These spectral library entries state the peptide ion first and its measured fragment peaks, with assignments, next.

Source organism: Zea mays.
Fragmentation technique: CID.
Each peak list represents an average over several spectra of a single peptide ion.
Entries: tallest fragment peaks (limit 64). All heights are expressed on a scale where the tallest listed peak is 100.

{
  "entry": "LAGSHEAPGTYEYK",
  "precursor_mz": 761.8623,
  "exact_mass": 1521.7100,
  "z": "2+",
  "ions": [[310.1671, 37, "y2"], [438.2376, 9, "a5"], [466.2373, 33, "b5"], [553.2312, 16], [595.2776, 43, "b6"], [597.7637, 26, "y10(2+)"], [598.2661, 33, "b12-H2O(2+)"], [602.2716, 21, "y4"], [648.2921, 11, "b7-H2O"], [666.3088, 100, "b7"], [669.7900, 42, "y12(2+)"], [705.3082, 43, "y13(2+)"], [705.8117, 46, "y13(2+) isotope"], [744.3471, 16], [752.8426, 39, "precursor-H2O(2+)"], [753.3535, 36, "precursor-H2O(2+) isotope"], [754.8427, 10], [764.0707, 4], [857.3909, 95, "y7"], [921.4274, 41, "b10"], [924.4426, 7], [928.4284, 79, "y8"], [1057.4644, 35, "y9"], [1058.4811, 20, "y9 isotope"], [1084.4875, 28, "b11"], [1194.5271, 11, "y10"], [1213.5413, 28, "b12"]]
}
Match confidence: 99%

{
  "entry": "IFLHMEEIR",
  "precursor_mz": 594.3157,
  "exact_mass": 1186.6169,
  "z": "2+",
  "ions": [[233.1591, 5, "a2"], [261.1538, 10, "b2"], [288.1945, 5, "y2"], [374.2414, 3, "b3"], [380.1303, 1, "int(HME-H2O)"], [382.1847, 2, "int(LHM)"], [398.1440, 2, "int(HME)"], [398.2172, 2, "int(FLH)"], [399.2339, 3, "y3-H2O"], [407.6906, 52, "y6(2+)"], [417.2371, 7, "y3"], [446.7123, 3], [455.2287, 4, "y7-H2O(2+)"], [464.2308, 27, "y7(2+)"], [483.2988, 6, "a4"], [511.2908, 3, "b4"], [527.1843, 6, "int(HMEE)"], [537.7666, 28, "y8(2+)"], [546.2798, 25, "y4"], [548.2759, 6], [585.8080, 3], [642.3261, 5, "b5"], [677.3192, 100, "y5"], [787.3249, 4], [797.3478, 4, "y6-NH3"], [814.3760, 88, "y6"], [872.4169, 2, "a7"], [900.4195, 7, "b7"], [902.4251, 4], [910.4481, 2, "y7-NH3"], [927.4548, 54, "y7"], [937.4592, 2], [1074.5271, 20, "y8"], [1076.5363, 4]]
}
Match confidence: 99%

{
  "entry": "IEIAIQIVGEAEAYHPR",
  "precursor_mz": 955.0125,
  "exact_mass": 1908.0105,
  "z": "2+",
  "ions": [[356.2150, 31, "b3"], [427.2485, 66, "b4"], [540.3332, 39, "b5"], [555.3031, 24], [643.3200, 19, "y5"], [668.3859, 52, "b6"], [767.4569, 14], [777.3996, 30, "y14(2+)"], [781.4716, 29, "b7"], [782.4725, 32], [833.9347, 32, "y15(2+)"], [843.4065, 30, "y7"], [880.5357, 20, "b8"], [972.4407, 18, "y8"], [1029.4645, 100, "y9"], [1128.5352, 43, "y10"], [1241.6123, 21, "y11"], [1242.6190, 31, "y11 isotope"], [1369.6677, 20, "y12"], [1370.6671, 22, "y12 isotope"]]
}
Match confidence: 99%

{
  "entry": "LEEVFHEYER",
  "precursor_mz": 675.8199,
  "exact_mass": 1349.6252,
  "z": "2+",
  "ions": [[243.1285, 27, "b2"], [259.0877, 25, "int(EE)"], [322.1434, 12], [350.1418, 10], [372.1728, 33, "b3"], [440.6936, 13, "y6(2+)"], [443.2412, 12, "a4"], [467.2163, 17, "y3"], [471.2356, 13, "b4"], [490.2269, 15, "y7(2+)"], [521.7702, 22], [545.7445, 11, "y8-H2O(2+)"], [553.2651, 11], [554.7466, 30, "y8(2+)"], [558.7826, 14], [591.3135, 19], [594.2130, 11], [596.2584, 50, "y4"], [610.2676, 19, "y9-H2O(2+)"], [618.2970, 5, "b5"], [619.2693, 44, "y9(2+)"], [658.2985, 8], [666.3169, 8], [666.8112, 19], [733.3142, 94, "y5"], [755.3589, 7, "b6"], [777.4077, 16], [828.3024, 17], [863.3588, 7, "y6-NH3"], [880.3804, 100, "y6"], [900.3522, 12], [979.4456, 35, "y7"], [995.4725, 6], [1000.3970, 16], [1001.3859, 20], [1005.5109, 8], [1006.5159, 17], [1014.4730, 7], [1091.4690, 6, "y8-NH3"], [1108.4929, 35, "y8"], [1133.5710, 17], [1237.5446, 10], [1238.5326, 8]]
}
Match confidence: 99%